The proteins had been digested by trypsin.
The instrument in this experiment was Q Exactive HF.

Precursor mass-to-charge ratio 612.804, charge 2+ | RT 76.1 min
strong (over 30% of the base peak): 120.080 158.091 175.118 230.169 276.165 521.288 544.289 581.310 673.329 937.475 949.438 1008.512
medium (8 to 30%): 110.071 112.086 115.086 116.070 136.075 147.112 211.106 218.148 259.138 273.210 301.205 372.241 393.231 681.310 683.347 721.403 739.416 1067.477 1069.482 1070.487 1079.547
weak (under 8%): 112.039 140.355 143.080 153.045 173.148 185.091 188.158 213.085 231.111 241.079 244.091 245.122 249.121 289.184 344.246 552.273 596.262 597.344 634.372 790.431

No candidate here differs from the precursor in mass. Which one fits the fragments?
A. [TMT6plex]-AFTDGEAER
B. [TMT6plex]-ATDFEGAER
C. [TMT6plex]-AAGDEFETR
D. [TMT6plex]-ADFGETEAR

(C)

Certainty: 99%
Ions assigned:
- y1, 175.118
- y2, 276.165
- y4, 552.273
- y5, 681.310
- b1, 301.205
- b2, 372.241
- b4, 544.289
- b5, 673.329
- b7, 949.438
- y1-NH3, 158.091
- y2-NH3, 259.138
- a1, 273.210
- a2, 344.246
- int AGD, 244.091
- immonium R-NH3, 112.086
- immonium F, 120.080
- intact tag, 230.169